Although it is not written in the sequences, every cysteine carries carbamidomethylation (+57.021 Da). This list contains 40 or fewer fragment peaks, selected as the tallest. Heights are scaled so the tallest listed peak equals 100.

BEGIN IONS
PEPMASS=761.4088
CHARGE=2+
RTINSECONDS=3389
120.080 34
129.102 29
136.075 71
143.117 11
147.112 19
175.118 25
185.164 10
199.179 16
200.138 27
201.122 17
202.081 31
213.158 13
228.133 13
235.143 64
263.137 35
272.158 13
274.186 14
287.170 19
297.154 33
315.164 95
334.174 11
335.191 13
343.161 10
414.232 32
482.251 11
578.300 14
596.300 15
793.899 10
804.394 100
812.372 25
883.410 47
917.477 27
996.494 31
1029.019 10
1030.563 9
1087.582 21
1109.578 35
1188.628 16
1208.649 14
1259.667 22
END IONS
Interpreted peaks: y6+ 804.394, imm. Y 136.075, a2+ 235.143, b2+ 263.137, imm. F 120.080, y7+ 917.477, y1+ 175.118, y11+ 1259.667, y9+ 1087.582, y10+ 1188.628, y4+ 578.300, internal VAT 272.158, b3+ 334.174, y8+ 1030.563
Interpretation: YVATGLLPEFQQR, probability 99%
Elemental formula: C70H108N18O20
Taxon: Phaeodactylum tricornutum
Order not shown by the fragments: Y1-V2, P8-E9, F10-Q12

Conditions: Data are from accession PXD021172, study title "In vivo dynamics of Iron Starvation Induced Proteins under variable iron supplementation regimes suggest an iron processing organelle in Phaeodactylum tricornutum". In terms of species, the sample is from Phaeodactylum tricornutum. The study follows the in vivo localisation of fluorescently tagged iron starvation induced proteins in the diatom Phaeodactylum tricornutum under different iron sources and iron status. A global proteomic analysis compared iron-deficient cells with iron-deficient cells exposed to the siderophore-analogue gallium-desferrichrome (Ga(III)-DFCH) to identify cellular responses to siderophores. The protein sample was treated with trypsin for digestion. The data come from Q Exactive Plus.